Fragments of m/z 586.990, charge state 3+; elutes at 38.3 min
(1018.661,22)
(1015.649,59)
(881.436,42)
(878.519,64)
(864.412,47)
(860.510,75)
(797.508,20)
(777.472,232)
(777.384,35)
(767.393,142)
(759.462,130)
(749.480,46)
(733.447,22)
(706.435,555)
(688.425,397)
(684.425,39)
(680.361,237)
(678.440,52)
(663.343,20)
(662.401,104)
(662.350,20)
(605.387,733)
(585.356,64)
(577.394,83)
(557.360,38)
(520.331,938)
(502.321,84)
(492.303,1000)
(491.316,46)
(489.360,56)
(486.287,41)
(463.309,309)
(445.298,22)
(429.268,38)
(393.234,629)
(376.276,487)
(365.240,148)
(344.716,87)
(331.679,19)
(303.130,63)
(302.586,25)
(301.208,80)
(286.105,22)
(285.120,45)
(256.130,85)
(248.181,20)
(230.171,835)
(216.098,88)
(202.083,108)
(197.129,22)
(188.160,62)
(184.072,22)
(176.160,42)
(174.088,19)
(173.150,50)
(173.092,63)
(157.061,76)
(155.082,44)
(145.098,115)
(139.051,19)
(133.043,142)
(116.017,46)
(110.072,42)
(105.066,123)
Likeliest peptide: [TMT6plex]-YVITATNSC[Carbamidomethyl]GSK[TMT6plex]
Confidence: secure
Other possibilities: none in contention
Mods: a TMT 6/10/11-plex tag on the N-terminus, carbamidomethylation on C9 and a TMT 6/10/11-plex tag on K12
Share of listed intensity explained: 85%
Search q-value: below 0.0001
Taxon: Mus musculus
Neutral mass: 1757.948 Da
Order not fixed by the main ion series: none
Labelled peaks: imm(C(cam)) at 133.043, internal TA-CO at 145.098, internal TA-H2O at 155.082, internal TA at 173.092, internal NS-CO at 174.088, internal NS-H2O at 184.072, internal NS at 202.083, internal TN at 216.098, intact tag at 230.171, internal TNS-H2O at 285.120, internal TNS at 303.130, y4-H2O(2+) at 331.679, a1 at 365.240, y1 at 376.276, b1 at 393.234, y2-H2O at 445.298, y2 at 463.309, b2 at 492.303, y3-H2O at 502.321, y3 at 520.331, a3 at 577.394, b3 at 605.387, y4-H2O at 662.350, a4 at 678.440, y4 at 680.361, b4-H2O at 688.425, b4 at 706.435, a5 at 749.480, b5-H2O at 759.462, y5 at 767.393, b5 at 777.472, b6-H2O at 860.510, y6-NH3 at 864.412, b6 at 878.519, y6 at 881.436

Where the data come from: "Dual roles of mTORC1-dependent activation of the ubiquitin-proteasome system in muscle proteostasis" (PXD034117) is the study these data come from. Material from Mus musculus was analysed. Sample details: material: skeletal muscle. enzyme=trypsin. Run on Q Exactive HF.